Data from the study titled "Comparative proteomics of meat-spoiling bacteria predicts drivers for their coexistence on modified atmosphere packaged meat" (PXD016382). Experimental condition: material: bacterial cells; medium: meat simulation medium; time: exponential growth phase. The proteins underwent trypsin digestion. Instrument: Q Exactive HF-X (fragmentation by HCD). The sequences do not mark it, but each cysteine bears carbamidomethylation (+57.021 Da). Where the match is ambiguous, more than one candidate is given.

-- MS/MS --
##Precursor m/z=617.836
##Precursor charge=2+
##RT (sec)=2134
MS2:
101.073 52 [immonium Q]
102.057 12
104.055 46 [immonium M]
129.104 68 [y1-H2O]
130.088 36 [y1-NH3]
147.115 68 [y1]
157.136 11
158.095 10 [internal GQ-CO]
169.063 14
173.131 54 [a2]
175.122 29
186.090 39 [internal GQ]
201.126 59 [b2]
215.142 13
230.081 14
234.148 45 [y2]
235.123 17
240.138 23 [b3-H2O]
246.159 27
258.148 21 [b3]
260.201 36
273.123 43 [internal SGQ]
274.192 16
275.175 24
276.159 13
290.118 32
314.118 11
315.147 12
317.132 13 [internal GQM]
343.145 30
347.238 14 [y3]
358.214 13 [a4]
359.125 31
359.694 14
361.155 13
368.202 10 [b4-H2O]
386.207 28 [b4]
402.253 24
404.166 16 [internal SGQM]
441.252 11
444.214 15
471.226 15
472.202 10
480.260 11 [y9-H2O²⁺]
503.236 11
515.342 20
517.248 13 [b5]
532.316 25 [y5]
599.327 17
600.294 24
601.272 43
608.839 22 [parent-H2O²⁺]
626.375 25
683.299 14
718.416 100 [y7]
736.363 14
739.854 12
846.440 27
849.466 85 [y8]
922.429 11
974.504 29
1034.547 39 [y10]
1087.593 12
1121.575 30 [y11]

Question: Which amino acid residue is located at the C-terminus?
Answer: K (lysine).

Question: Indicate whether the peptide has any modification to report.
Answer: The answer is no.

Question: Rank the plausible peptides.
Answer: LSGQMVSGQISK, very high, 99%

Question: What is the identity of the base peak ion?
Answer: The peak at m/z 718.416 belongs to y7, i.e. the last 7 residues (VSGQISK), charge 1+.

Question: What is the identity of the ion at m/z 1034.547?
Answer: Ion: y10. m/z: 1034.547. Corresponds to the last 10 residues (GQMVSGQISK), charge 1+.